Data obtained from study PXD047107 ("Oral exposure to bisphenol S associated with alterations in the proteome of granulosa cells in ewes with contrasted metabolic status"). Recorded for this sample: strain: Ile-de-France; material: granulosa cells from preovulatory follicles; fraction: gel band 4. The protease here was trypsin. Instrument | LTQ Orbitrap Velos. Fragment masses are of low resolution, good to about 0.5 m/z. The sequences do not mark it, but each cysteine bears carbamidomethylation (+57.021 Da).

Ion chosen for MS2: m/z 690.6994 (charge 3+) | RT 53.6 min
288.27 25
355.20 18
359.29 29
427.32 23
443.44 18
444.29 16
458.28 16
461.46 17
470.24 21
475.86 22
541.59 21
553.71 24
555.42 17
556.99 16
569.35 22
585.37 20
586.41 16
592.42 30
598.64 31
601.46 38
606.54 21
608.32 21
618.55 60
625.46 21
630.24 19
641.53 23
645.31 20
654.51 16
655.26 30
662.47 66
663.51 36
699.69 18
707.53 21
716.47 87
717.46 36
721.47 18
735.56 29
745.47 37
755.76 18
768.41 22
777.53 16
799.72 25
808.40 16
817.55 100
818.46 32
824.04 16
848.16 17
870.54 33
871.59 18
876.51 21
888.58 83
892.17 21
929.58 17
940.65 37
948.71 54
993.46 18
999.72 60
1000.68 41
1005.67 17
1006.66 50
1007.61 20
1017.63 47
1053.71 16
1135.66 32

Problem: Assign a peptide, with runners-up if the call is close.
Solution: TVKGPDGLTALEATDNQAIR
Probability correct: 99%

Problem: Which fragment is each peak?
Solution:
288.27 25 y2
355.20 18 unassigned
359.29 29 y3
427.32 23 unassigned
443.44 18 unassigned
444.29 16 unassigned
458.28 16 unassigned
461.46 17 unassigned
470.24 21 unassigned
475.86 22 unassigned
541.59 21 unassigned
553.71 24 unassigned
555.42 17 unassigned
556.99 16 unassigned
569.35 22 unassigned
585.37 20 unassigned
586.41 16 unassigned
592.42 30 unassigned
598.64 31 unassigned
601.46 38 y5
606.54 21 unassigned
608.32 21 unassigned
618.55 60 unassigned
625.46 21 unassigned
630.24 19 unassigned
641.53 23 unassigned
645.31 20 unassigned
654.51 16 unassigned
655.26 30 unassigned
662.47 66 unassigned
663.51 36 unassigned
699.69 18 unassigned
707.53 21 unassigned
716.47 87 y6
717.46 36 y6 isotope
721.47 18 unassigned
735.56 29 b15++
745.47 37 unassigned
755.76 18 unassigned
768.41 22 unassigned
777.53 16 unassigned
799.72 25 unassigned
808.40 16 unassigned
817.55 100 y7
818.46 32 y7 isotope
824.04 16 unassigned
848.16 17 unassigned
870.54 33 unassigned
871.59 18 unassigned
876.51 21 unassigned
888.58 83 y8
892.17 21 b18++
929.58 17 unassigned
940.65 37 b10
948.71 54 b19++
993.46 18 unassigned
999.72 60 unassigned
1000.68 41 unassigned
1005.67 17 unassigned
1006.66 50 unassigned
1007.61 20 unassigned
1017.63 47 y9
1053.71 16 b11
1135.66 32 unassigned

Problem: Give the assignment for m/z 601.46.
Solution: The identity of the m/z 601.46 peak is y5: the last 5 residues (NQAIR), charge 1+.

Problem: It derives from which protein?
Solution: Myotrophin (MTPN, A0AC11DNY9), residues 109 to 128 (not unique: other genes encoding it, 1).

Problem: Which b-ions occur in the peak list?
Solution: b10, b11, b15, b18 and b19.